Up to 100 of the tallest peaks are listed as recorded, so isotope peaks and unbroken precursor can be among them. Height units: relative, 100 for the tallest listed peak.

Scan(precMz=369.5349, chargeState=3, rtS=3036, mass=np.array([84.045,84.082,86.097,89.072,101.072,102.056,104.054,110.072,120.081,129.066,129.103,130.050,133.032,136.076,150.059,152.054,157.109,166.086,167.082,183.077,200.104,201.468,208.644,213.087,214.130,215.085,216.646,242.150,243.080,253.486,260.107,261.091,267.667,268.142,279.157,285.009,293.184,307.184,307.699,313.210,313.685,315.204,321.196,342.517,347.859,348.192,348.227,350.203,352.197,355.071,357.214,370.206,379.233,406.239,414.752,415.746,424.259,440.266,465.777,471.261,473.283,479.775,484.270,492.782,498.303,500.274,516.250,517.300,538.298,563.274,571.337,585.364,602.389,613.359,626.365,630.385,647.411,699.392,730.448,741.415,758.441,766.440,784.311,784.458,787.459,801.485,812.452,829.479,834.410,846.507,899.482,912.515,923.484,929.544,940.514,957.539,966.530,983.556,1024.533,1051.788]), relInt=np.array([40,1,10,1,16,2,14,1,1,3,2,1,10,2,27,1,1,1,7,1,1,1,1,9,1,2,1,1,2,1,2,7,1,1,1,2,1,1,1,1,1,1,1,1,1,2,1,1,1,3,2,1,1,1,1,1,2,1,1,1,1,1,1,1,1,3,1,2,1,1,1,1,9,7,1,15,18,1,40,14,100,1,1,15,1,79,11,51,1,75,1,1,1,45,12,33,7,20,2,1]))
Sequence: RRFGIQAQM 99%
Chemical formula: C47H79N17O12S
Share of listed intensity explained: 71%
Backbone bonds with an ion: 6 of 8
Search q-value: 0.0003
Order taken from the database: F3-G4
Identified fragments:
* 84.045 = Q-17 immonium
* 86.097 = L/I immonium
* 101.072 = Q immonium
* 104.054 = M immonium
* 120.081 = F immonium
* 150.059 = y1
* 157.109 = b2^2+
* 200.104 = internal QA
* 242.150 = internal IQ
* 260.107 = y2-18
* 261.091 = y2-17
* 307.184 = b5-17^2+
* 313.210 = b2
* 370.206 = internal GIQA
* 406.239 = b7-18^2+
* 500.274 = b4-17
* 517.300 = b4
* 602.389 = a5
* 613.359 = b5-17
* 630.385 = b5
* 730.448 = a6
* 741.415 = b6-17
* 758.441 = b6
* 801.485 = a7
* 812.452 = b7-17
* 829.479 = b7
* 929.544 = a8
* 940.514 = b8-17
* 957.539 = b8

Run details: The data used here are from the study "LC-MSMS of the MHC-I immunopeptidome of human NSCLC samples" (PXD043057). The sample originates from Homo sapiens. Recorded for this sample: material: lung tumor tissue; clinical group: non-small cell lung carcinoma; extract: MHC class I immunoprecipitation (W6/32), eluted peptides. No digest: the peptides were measured without adding a protease. Mass spectrometer used: orbitrap.